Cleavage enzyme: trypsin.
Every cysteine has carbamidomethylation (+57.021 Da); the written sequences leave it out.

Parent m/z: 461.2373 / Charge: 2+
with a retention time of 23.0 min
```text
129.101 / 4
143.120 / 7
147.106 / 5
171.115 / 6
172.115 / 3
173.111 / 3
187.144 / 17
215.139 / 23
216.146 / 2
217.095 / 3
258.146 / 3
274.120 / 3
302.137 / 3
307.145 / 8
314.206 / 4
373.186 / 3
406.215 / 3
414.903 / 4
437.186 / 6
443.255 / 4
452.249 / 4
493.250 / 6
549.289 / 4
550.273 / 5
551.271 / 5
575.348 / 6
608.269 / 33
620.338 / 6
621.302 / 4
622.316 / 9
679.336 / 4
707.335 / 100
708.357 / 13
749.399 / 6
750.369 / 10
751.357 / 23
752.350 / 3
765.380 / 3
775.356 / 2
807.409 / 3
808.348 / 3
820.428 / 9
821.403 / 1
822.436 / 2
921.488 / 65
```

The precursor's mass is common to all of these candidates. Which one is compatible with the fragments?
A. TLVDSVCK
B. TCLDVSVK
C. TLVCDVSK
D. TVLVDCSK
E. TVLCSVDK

Answer A: TLVDSVCK.

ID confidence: 0.99
Ion assignments:
- 129.10: y1-H2O
- 187.14: a2
- 215.14: b2
- 302.14: int(VDS)
- 307.15: y2
- 314.21: b3
- 406.22: y3
- 493.25: y4
- 608.27: y5
- 707.34: y6
- 775.36: b7
- 820.43: y7